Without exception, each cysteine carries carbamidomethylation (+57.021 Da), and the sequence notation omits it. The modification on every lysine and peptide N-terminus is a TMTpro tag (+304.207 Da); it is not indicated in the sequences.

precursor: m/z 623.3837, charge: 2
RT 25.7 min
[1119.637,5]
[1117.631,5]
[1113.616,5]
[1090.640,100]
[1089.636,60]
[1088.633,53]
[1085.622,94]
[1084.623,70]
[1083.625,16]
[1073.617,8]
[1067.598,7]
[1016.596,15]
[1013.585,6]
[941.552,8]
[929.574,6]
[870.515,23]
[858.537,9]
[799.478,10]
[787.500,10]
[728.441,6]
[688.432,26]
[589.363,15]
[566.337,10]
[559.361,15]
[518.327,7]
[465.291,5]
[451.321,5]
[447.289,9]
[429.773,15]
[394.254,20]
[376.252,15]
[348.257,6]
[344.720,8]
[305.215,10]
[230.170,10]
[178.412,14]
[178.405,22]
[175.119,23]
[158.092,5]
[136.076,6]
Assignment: AAAAVVAAAAR - 99%
Modifications: only the fixed ones
Calculated mass: 1244.7526 Da
Intensity explained: 24%
Bonds covered: 9 of 10
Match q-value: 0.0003
Protein: Pseudouridylate synthase TRUB1 (TRUB1, Q8WWH5)
Protein positions: 39-49
Protein's organism: Homo sapiens
Neutral mass: 1244.753 Da
Matched peaks: 158.092 (y1-NH3), 175.119 (y1), 305.215 (whole tag), 348.257 (a1), 376.252 (b1), 447.289 (b2), 518.327 (b3), 589.363 (b4), 688.432 (b5), 728.441 (y8), 787.500 (b6), 799.478 (y9), 858.537 (b7), 870.515 (y10), 929.574 (b8)

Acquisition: Sample: Homo sapiens. Conditions of this sample: strain: HCT116; material: cell lysate; extract: soluble fraction after 48-58 °C heat gradient; multiplexed treatments: water control, O-acetyl-ADP-ribose, ADP-ribose, nicotinamide, NAD, AMP (1 mM each). Digest: trypsin. Instrument = Orbitrap Fusion Lumos; fragmentation = HCD.